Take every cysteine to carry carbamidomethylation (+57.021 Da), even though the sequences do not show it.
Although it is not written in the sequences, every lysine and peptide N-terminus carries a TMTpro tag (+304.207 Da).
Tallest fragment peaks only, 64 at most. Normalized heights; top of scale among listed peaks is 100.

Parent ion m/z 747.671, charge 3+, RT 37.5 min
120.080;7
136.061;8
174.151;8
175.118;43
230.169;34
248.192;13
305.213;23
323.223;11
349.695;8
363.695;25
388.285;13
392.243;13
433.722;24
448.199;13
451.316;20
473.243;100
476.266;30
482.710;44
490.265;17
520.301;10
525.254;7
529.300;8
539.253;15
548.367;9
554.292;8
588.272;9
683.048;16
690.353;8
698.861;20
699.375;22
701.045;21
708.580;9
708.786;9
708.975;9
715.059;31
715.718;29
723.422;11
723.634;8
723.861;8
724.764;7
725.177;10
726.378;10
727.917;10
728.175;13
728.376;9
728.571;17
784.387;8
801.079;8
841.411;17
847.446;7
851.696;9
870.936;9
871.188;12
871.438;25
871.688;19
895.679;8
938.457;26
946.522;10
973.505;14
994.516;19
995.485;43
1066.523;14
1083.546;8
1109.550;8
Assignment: SHS(ph)QAS(ph)LAGPGPVDPSNR, firm
Modifications: phosphorylation on S3 and phosphorylation on S6
Theoretical neutral mass: 2239.9949 Da
Backbone bonds with an ion: 11 of 17
Measured neutral mass: 2239.991 Da
Stretches of unproven order: S3-A5, S6-L7, P12-V13, P15-N17
What each peak is: y1 175.12 | y4 473.24 | y5 588.27 | y7 784.39 | y8 841.41 | y9 938.46 | y10 995.49 | y11 1066.52 | b1 392.24 | b2 529.30 | b5++ 448.20 | y11-NH3++ 525.25 | b4-H3PO4 726.38 | b4-H3PO4++ 363.70 | b6-H3PO4++ 482.71 | b7-H3PO4++ 539.25 | intact tag 305.21

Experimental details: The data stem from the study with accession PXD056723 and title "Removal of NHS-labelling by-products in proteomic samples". Organisms in this study: Homo sapiens and Bos taurus. Sample conditions: strain: Expi293; material: cell line tryptic peptides; treatment: pooled quench conditions; extract: phosphopeptide enriched (Zr IMAC); pooled channels: Tris, hydroxylamine, methylamine quench. The digesting enzyme was trypsin. MS instrument: Orbitrap Ascend | fragmentation: HCD.